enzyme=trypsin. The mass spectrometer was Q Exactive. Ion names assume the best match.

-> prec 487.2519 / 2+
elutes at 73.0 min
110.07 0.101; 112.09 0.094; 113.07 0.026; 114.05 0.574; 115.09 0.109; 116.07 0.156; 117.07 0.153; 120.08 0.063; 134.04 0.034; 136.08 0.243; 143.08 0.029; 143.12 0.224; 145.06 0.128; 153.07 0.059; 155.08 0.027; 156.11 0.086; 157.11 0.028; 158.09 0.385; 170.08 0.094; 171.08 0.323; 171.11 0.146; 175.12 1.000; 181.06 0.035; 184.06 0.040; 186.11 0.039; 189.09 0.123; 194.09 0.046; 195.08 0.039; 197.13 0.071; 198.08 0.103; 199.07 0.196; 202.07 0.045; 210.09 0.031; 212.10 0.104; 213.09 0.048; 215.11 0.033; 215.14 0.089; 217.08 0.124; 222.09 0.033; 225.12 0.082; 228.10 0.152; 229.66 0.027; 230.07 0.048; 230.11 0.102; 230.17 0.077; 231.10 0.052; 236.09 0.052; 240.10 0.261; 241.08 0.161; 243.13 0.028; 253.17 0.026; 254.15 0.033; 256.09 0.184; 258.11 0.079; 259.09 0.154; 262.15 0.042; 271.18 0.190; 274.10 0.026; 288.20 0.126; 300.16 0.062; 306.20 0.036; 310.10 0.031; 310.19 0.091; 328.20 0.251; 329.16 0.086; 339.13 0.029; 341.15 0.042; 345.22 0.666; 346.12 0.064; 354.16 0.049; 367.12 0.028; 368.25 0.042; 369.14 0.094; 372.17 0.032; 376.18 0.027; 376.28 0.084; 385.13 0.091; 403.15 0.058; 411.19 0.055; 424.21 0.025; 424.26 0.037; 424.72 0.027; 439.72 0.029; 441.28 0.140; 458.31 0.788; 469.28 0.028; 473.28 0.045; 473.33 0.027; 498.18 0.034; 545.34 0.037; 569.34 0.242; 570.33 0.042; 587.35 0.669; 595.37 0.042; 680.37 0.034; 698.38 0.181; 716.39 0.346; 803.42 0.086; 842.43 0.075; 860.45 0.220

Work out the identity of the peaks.
175.12	y1+ +R
288.20	y2+ +L
345.22	y3+ +G
458.31	y4+ +L
229.66	y4++
587.35	y5+ +E
716.39	y6+ +E
803.42	y7+ +S
860.45	y8+ +G
114.05	b1+ +[Acetyl]-A
171.08	b2+ +G
258.11	b3+ +S
157.11	y1-H2O+
158.09	y1-NH3+
271.18	y2-NH3+
328.20	y3-NH3+
441.28	y4-NH3+
569.34	y5-H2O+
570.33	y5-NH3+
698.38	y6-H2O+
842.43	y8-H2O+
153.07	b2-H2O+
240.10	b3-H2O+
369.14	b4-H2O+
498.18	b5-H2O+
143.08	a2+
230.11	a3+
117.07	internal GS-CO
143.12	internal LG-CO
145.06	internal GS
171.11	internal LG
189.09	internal SE-CO
199.07	internal SE-H2O
215.14	internal EL-CO
217.08	internal SE
225.12	internal EL-H2O
231.10	internal EE-CO
241.08	internal EE-H2O
243.13	internal EL
256.09	internal GSE-H2O
259.09	internal EE
274.10	internal GSE
300.16	internal ELG
346.12	internal SEE
403.15	internal GSEE
112.09	immonium R-NH3

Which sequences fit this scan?
1. [Acetyl]-AGSEELGLR - 0.99